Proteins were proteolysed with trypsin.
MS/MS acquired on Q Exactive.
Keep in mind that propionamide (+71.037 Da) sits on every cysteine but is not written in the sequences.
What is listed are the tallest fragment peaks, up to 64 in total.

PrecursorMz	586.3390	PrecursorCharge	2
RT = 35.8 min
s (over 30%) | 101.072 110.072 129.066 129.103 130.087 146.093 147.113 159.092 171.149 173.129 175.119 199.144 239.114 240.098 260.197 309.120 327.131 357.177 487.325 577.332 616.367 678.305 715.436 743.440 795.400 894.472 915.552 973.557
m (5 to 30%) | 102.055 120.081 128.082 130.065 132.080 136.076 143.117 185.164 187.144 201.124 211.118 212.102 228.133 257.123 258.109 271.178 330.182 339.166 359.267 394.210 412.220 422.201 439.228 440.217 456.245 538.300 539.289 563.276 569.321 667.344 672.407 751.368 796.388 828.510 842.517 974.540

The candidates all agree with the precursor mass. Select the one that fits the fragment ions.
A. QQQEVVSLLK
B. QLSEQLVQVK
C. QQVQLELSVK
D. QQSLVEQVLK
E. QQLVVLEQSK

Candidate D.

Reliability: 99%
Annotated peaks: y1 = 147.113, y2 = 260.197, y3 = 359.267, y4 = 487.325, y5 = 616.367, y6 = 715.436, y8 = 915.552, b2 = 257.123, y1-H2O = 129.103, y1-NH3 = 130.087, b2-H2O = 239.114, b2-NH3 = 240.098, b3-NH3 = 327.131, b4-H2O = 439.228, b4-NH3 = 440.217, b5-H2O = 538.300, b5-NH3 = 539.289, b6-H2O = 667.344, b7-H2O = 795.400, b7-NH3 = 796.388, b8-H2O = 894.472, a1 = 101.072, precursor-H2O++ = 577.332, int. SL-CO = 173.129, int. SL = 201.124, int. QV = 228.133, int. EQ = 258.109, int. VEQ-H2O = 339.166, int. VEQ = 357.177, int. VEQV = 456.245, imm. E = 102.055